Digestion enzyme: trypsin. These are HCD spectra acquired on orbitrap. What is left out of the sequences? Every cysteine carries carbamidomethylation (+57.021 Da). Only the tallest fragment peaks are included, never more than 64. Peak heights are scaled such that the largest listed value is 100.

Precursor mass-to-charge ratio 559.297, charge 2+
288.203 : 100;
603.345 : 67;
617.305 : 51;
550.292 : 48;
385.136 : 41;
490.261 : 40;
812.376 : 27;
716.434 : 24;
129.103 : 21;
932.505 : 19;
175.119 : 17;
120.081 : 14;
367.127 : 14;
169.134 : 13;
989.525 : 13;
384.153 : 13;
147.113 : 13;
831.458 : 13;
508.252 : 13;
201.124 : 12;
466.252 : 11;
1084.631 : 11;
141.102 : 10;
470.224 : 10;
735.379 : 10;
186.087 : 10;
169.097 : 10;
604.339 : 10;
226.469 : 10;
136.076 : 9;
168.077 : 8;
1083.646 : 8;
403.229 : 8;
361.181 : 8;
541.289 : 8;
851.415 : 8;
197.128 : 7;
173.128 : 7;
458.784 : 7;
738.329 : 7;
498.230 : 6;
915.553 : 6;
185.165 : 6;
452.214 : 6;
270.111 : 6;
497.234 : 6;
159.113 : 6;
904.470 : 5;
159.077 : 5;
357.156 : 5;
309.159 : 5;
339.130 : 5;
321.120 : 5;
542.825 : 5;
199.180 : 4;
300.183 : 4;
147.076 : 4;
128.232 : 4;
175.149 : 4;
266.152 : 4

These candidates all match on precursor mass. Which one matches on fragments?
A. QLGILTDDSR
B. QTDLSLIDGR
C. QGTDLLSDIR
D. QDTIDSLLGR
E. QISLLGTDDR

Option: C; peptide: QGTDLLSDIR. The counts of b and y ions that match are 2 for A, 2 for B, 10 for C, 2 for D and 2 for E.

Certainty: 99%
Matched peaks:
159.077: GT internal
168.077: b2-H2O
173.128: LS-CO internal
175.119: y1
186.087: b2
201.124: LS internal
270.111: b3-NH3
288.203: y2
384.153: b4-H2O
385.136: b4-NH3
403.229: y3
490.261: y4
497.234: b5-H2O
550.292: parent-H2O 2+
603.345: y5
716.434: y6
812.376: b8-H2O
831.458: y7
932.505: y8
989.525: y9